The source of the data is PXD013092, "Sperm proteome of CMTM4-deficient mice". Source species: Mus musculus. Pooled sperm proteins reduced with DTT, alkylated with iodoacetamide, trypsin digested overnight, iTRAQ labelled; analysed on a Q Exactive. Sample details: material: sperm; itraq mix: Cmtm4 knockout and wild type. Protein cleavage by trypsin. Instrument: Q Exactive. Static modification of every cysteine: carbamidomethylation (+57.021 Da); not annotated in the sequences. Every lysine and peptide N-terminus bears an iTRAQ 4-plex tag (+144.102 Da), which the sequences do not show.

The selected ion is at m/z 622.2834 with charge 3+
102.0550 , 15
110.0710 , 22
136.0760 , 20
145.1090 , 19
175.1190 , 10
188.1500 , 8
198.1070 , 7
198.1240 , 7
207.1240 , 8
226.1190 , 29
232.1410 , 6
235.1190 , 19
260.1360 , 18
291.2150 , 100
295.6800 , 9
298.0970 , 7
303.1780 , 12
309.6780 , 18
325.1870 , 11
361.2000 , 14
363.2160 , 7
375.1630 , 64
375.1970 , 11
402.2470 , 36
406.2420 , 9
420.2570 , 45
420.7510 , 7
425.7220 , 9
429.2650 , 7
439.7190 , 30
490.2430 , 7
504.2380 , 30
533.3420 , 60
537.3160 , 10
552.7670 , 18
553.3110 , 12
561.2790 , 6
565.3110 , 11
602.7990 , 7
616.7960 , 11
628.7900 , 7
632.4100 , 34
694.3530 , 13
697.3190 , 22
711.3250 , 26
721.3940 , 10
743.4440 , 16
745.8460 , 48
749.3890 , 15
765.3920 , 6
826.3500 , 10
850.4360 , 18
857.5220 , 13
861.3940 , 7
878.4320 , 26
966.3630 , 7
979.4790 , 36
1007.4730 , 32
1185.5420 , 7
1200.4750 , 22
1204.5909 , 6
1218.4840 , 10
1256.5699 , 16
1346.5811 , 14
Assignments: none made
Best hit: not identified
Observed mass: 1863.828 Da